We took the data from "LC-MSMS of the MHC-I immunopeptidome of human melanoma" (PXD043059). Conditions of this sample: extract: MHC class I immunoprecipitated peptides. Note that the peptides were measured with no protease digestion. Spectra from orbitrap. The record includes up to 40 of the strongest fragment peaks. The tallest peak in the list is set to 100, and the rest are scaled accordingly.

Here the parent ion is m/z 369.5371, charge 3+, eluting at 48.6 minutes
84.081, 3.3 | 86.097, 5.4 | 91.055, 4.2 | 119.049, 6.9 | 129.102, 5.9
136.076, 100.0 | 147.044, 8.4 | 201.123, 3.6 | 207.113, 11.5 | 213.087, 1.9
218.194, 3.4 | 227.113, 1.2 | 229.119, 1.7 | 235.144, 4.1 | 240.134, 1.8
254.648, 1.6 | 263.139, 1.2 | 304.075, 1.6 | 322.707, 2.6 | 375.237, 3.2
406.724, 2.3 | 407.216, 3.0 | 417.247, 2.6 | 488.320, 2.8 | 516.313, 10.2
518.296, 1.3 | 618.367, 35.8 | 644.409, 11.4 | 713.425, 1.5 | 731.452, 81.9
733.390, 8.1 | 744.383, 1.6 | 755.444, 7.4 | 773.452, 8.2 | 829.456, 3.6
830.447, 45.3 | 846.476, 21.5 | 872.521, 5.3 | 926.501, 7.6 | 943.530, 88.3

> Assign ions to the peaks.
86.10 [immonium L/I], 136.08 [immonium Y], 201.12 [IS internal], 213.09 [PD internal], 375.24 [y3], 488.32 [y4], 644.41 [y5], 731.45 [y6], 829.46 [y7-NH3], 846.48 [y7], 926.50 [y8-NH3], 943.53 [y8]

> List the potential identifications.
YPDSRISRL - firm, 99%
Probable second peptide in the scan: AYVEKVERL, charge 3, m/z 369.54; its peaks: 417.25 [y3], 516.31 [y4], 773.45 [y6], 872.52 [y7]